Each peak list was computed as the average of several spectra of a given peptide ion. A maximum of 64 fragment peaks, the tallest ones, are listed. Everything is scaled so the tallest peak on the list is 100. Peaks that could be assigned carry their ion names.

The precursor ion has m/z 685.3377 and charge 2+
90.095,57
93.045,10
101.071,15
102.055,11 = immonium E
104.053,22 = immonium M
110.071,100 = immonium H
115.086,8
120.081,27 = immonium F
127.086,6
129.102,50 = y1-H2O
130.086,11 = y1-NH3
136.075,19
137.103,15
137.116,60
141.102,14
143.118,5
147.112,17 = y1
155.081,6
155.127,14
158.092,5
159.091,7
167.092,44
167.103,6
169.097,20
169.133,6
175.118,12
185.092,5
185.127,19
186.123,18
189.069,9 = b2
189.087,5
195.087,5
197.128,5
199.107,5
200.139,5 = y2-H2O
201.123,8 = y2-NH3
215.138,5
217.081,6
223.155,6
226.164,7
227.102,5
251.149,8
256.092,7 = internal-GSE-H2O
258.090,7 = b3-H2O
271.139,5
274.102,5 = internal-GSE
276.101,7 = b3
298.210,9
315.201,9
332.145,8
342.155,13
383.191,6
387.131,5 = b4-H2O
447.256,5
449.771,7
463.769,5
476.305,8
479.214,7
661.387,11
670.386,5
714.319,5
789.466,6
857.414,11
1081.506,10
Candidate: MGSEVFH[+57.0215]H[+57.0215]LAK
Certainty: 0.80
Alternatives: something unlisted (0.20)

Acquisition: Taxon: Escherichia coli. Fragmented using HCD.